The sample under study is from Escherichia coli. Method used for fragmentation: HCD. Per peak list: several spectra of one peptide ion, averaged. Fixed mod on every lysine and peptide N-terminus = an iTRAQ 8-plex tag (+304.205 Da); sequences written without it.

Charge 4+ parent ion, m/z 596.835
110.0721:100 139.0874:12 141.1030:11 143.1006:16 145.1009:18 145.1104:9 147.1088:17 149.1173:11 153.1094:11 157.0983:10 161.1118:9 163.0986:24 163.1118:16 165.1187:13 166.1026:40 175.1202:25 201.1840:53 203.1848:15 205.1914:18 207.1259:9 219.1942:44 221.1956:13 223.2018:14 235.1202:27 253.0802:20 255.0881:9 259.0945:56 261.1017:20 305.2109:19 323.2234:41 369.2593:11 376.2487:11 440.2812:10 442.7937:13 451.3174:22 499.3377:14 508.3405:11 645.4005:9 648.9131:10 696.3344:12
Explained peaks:
175.1202,y1
696.3344,y5
369.2593,b1²⁺
442.7937,b2²⁺
499.3377,b3²⁺
648.9131,b6²⁺
110.0721,immonium H
305.2109,tag ion
Candidate peptides:
  KFIIADTPGHEQYTR, probability 90%
Modifications: only the fixed ones; Chemical formula: C94[13C]14H170N28[15N]2O30; Matched intensity: 25%; Bonds covered: 6 of 14; Source protein: Sulfate adenylyltransferase subunit 1 (cysN, P23845); Species: Escherichia coli; Order taken from the database: I4-D6, T7-H10, E11-T14